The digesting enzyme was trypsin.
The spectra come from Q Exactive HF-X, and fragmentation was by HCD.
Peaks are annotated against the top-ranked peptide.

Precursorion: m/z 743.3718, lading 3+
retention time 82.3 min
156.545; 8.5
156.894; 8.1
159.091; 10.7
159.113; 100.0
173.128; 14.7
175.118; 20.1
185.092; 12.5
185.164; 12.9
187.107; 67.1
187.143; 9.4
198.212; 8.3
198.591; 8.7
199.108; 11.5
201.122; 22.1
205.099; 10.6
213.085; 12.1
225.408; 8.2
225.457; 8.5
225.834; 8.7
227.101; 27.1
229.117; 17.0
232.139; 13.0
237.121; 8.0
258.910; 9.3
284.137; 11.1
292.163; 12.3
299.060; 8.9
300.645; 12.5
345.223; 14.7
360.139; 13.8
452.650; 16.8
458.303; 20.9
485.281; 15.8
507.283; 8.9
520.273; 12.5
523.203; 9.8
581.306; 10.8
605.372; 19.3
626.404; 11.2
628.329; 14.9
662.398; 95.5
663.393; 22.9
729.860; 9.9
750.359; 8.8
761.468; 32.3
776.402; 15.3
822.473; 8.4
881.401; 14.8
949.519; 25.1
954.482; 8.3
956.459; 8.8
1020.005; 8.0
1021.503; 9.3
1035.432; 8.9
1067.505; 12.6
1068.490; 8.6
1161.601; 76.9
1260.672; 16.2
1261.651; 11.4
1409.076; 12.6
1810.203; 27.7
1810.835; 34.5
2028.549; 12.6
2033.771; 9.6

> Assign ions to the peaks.
175.12 y1 | 232.14 y2 | 345.22 y3 | 458.30 y4 | 605.37 y5 | 662.40 y6 | 761.47 y7 | 949.52 y9 | 1161.60 y11 | 581.31 y11++ | 1260.67 y12 | 1021.50 y18++ | 187.11 b2 | 1067.51 b9 | 159.11 a2 | 185.09 int PD-CO | 213.09 int PD | 292.16 int YK | 360.14 int TEE | 520.27 int EYKV | 523.20 int TEEY

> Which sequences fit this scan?
#1 SVMTEEYKVPDGMVGFIIGR: confident

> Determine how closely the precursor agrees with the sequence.
Compared with the calculated m/z (743.3745), the error amounts to -3.7 ppm.

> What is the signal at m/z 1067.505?
mz=1067.505; ion=b9; description=the first 9 residues (SVMTEEYKV), charge 1+